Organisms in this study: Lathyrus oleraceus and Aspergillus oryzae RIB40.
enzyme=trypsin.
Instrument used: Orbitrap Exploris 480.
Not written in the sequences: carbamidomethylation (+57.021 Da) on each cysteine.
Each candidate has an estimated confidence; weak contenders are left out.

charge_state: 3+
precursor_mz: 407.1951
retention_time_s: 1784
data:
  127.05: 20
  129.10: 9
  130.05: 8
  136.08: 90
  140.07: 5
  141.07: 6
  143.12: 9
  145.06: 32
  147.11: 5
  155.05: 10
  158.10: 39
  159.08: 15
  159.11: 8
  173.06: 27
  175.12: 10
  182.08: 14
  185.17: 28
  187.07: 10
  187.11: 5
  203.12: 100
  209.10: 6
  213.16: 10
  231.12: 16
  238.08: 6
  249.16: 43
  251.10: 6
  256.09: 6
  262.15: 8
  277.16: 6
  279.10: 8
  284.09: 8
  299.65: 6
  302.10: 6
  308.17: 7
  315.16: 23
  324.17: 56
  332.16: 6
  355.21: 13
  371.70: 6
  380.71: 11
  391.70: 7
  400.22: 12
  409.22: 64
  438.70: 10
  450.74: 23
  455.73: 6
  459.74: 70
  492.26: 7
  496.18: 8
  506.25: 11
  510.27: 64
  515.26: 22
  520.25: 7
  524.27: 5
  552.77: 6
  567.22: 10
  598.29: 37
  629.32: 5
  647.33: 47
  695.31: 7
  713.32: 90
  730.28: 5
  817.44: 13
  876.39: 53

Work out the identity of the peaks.
141.07 (int. TG-H2O), 145.06 (a2), 155.05 (b2-H2O), 159.08 (int. TG), 173.06 (b2), 175.12 (y1), 187.07 (int. GE), 262.15 (y2), 284.09 (b3-H2O), 302.10 (b3), 308.17 (int. GLH), 315.16 (y5-H2O++), 324.17 (y5++), 371.70 (y6-H2O++), 380.71 (y6++), 400.22 (y7-H2O++), 409.22 (y3), 450.74 (y8-H2O++), 459.74 (y8++), 492.26 (y4-H2O), 510.27 (y4), 515.26 (y9-H2O++), 524.27 (y9++), 552.77 (y10++), 629.32 (y5-H2O), 647.33 (y5), 817.44 (y7)

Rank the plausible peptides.
DGETGLHTFSR
Est. probability: 0.99

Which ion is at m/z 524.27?
Ion y9++ is the peak at m/z 524.27: the last 9 residues (ETGLHTFSR), charge 2+.

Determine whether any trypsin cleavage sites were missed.
None were missed.

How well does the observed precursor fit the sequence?
From the calculated m/z, 407.1949, an error of +0.5 ppm follows.